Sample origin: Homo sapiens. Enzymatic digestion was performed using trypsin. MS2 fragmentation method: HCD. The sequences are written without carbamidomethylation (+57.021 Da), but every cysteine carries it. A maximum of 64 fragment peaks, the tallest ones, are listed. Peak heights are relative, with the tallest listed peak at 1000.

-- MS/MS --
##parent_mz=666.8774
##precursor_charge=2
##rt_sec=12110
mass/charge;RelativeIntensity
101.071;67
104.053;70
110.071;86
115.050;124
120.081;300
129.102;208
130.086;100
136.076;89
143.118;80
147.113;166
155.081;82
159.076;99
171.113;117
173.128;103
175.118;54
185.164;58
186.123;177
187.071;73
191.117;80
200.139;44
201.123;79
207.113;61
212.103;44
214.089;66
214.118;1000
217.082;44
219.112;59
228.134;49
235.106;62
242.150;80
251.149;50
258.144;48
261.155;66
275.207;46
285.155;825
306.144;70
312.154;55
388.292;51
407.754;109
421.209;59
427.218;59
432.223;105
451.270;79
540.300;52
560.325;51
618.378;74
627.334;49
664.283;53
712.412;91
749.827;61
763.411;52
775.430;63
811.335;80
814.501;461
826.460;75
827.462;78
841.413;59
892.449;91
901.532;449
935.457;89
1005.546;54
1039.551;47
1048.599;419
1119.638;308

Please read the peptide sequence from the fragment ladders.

The precursor has m/z 666.8774 and charge 2+, which gives a neutral mass of 1331.740 Da.

With water plus a proton (19.018) as the starting point, the y ladder from the C-terminus reads:
y1 147.113: +128.095 = K
y2 275.207: +128.094 = K
y3 388.292: +113.085 = L/I
y5 618.378: +230.086 = possibly E + T (order not shown)
y7 814.501: +196.123 = possibly P + V (order not shown)
y8 901.532: +87.031 = S
y9 1048.599: +147.067 = F
y10 1119.638: +71.039 = A
Last y ion to MH+: 213.11 = possibly G + R, or N + V (order not shown)

The b series is read from the N-terminus and starts from a proton (1.007):
b ion 115.050: +114.043 = a mass that would fit N, or G + G
b ion 214.118: +99.068 = V
b ion 285.155: +71.037 = A
b ion 432.223: +147.068 = F

From these steps alone: [114.043]VAFS[196.123][230.086]LKK. Mass does not tell L from I, so L stands for either.

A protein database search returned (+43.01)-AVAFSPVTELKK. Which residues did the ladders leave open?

(+43.01)-A weighs 114.043, for the gap of 114.043.
PV weighs 196.121, for the gap of 196.123.
TE weighs 230.090, for the gap of 230.086.
Total: 1331.745 Da calculated, 1331.740 Da from the precursor.

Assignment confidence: very strong
Labelled peaks: {"115.050": "b1", "120.081": "immonium F", "129.102": "y1-H2O", "130.086": "y1-NH3", "143.118": "internal-VA-CO", "147.113": "y1", "171.113": "internal-VA", "173.128": "internal-VT-CO", "186.123": "a2", "191.117": "internal-AF-CO", "201.123": "internal-VT", "207.113": "internal-FS-CO", "214.118": "b2", "219.112": "internal-AF", "235.106": "internal-FS", "275.207": "y2", "285.155": "b3", "306.144": "internal-AFS", "388.292": "y3", "407.754": "y7(2+)", "427.218": "internal-PVTE", "432.223": "b4", "451.270": "y8(2+)", "540.300": "internal-PVTEL", "560.325": "y10(2+)", "618.378": "y5", "814.501": "y7", "901.532": "y8", "1048.599": "y9", "1119.638": "y10"}